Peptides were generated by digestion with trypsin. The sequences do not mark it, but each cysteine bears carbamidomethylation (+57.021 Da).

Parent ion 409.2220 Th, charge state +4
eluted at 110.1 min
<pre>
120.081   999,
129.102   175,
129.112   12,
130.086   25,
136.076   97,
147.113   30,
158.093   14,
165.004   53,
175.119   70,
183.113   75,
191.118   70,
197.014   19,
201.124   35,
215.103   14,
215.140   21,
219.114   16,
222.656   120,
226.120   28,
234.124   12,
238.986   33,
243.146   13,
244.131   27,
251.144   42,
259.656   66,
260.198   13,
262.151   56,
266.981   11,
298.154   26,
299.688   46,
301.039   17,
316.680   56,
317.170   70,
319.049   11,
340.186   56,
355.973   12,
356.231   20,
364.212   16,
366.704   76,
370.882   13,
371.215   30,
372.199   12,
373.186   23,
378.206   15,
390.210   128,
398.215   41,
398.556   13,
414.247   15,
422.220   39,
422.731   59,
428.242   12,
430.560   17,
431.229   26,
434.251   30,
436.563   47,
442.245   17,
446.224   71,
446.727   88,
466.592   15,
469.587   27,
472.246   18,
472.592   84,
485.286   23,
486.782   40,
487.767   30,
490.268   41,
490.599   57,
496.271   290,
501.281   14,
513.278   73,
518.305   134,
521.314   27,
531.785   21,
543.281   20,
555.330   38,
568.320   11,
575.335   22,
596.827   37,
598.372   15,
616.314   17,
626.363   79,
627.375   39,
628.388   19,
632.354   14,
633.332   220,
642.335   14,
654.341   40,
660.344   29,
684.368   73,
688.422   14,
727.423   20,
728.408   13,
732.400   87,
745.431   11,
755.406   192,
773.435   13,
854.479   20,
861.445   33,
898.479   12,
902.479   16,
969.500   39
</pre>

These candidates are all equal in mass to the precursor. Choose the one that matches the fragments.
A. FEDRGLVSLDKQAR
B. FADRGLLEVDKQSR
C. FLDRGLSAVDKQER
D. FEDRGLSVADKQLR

Best fit: B

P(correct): 99%
Interpreted peaks: immonium F 120.081; y13+++ 496.271; y5 633.332; y4 518.305; y3 390.210; y6 732.400; y12+++ 472.592; y6++ 366.704; y1 175.119; a2 191.118; y5++ 317.170; y4++ 259.656; y2 262.151; y4-NH3++ 251.144; y7-H2O++ 422.220; y7 861.445; y11+++ 434.251; y8++ 487.767; b6 660.344; DK internal 244.131; y7++ 431.229; y3-NH3 373.186; DRGL internal 442.245; b2 219.114; b8 902.479; VD internal 215.103; y1-NH3 158.093; b6-H2O 642.335; a6 632.354; b9++ 501.281; b7 773.435; y3-H2O 372.199; immonium R 129.112